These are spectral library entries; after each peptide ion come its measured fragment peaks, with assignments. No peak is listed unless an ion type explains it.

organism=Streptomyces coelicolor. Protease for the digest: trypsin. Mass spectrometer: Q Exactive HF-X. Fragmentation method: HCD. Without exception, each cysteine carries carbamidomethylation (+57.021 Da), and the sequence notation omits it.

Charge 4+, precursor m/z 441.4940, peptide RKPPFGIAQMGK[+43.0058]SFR
{"mz": 101.071, "i": 314} immonium Q
{"mz": 104.053, "i": 736} immonium M
{"mz": 112.087, "i": 136} immonium R-NH3
{"mz": 120.081, "i": 284} immonium F
{"mz": 129.112, "i": 48} a1
{"mz": 143.118, "i": 193} int GI-CO
{"mz": 157.109, "i": 65} y1-H2O
{"mz": 158.092, "i": 101} y1-NH3
{"mz": 171.113, "i": 58} int GI
{"mz": 175.118, "i": 479} y1
{"mz": 185.129, "i": 48} int IA
{"mz": 191.631, "i": 97} b3^2
{"mz": 200.103, "i": 113} int AQ
{"mz": 205.114, "i": 41} y3^2
{"mz": 207.113, "i": 126} int SF-CO
{"mz": 235.106, "i": 67} int SF
{"mz": 282.148, "i": 37} y4-NH3^2
{"mz": 285.201, "i": 116} b2
{"mz": 305.160, "i": 76} y2-NH3
{"mz": 313.692, "i": 47} b5^2
{"mz": 322.186, "i": 207} y2
{"mz": 342.203, "i": 38} b6^2
{"mz": 384.696, "i": 62} y6^2
{"mz": 392.194, "i": 67} y3-NH3
{"mz": 398.743, "i": 384} b7^2
{"mz": 409.219, "i": 1000} y3
{"mz": 425.257, "i": 91} b8-H2O^2
{"mz": 434.264, "i": 344} b8^2
{"mz": 489.289, "i": 48} b9-H2O^2
{"mz": 489.778, "i": 163} b9-NH3^2
{"mz": 498.292, "i": 396} b9^2
{"mz": 563.292, "i": 238} y4-NH3
{"mz": 580.319, "i": 86} y4
{"mz": 592.325, "i": 64} b11^2
{"mz": 620.314, "i": 920} y5-NH3
{"mz": 637.341, "i": 293} y5
{"mz": 666.367, "i": 38} b6-NH3
{"mz": 683.399, "i": 96} b6
{"mz": 751.353, "i": 172} y6-NH3
{"mz": 768.386, "i": 72} y6
{"mz": 796.473, "i": 53} b7
{"mz": 995.576, "i": 44} b9
Certainty: 90%